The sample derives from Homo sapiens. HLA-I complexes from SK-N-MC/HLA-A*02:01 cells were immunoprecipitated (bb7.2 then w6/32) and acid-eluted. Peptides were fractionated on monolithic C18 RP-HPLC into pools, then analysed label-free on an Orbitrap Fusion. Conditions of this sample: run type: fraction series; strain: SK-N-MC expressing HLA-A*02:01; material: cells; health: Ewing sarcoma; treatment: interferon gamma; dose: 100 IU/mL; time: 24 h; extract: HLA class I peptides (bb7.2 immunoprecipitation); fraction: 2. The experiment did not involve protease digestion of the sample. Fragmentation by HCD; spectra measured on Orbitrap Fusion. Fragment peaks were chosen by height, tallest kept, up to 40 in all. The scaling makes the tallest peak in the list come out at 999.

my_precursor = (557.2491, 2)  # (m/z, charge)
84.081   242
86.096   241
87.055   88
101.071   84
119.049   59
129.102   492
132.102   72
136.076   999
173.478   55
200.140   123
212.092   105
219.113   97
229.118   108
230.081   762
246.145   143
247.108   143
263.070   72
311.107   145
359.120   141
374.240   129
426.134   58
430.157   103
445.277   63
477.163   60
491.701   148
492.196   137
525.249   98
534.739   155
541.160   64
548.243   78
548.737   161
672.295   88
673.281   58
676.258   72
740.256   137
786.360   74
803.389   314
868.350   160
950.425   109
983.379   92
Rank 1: YM[+15.9949]DDQAKNL (confident, 99%)
Theoretical neutral mass: 1112.4808 Da
Precursor error: +2.5 ppm
Matched intensity: 68%
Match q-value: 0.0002
Protein match: Collagen alpha-2(V) chain (COL5A2, P05997)
Location: 1411-1419
Observed mass: 1112.484 Da
What each peak is:
136.08,imm. Y
803.39,y7
84.08,imm. K-NH3
86.10,imm. L/I
548.74,precursor-NH3 2+
868.35,b7
491.70,b8 2+
311.11,b2
246.15,y2
247.11,b2-CH4SO
359.12,int. DDQ
740.26,b6
374.24,y3
200.14,int. AK
950.43,y8
229.12,y2-NH3
430.16,int. DDQA
525.25,precursor-CH4SO 2+
87.06,imm. N
101.07,imm. Q
548.24,precursor-H2O 2+
786.36,y7-NH3
263.07,int. M[+15.9949]D
132.10,y1
676.26,b6-CH4SO
541.16,b4
445.28,y4
477.16,b4-CH4SO
426.13,b3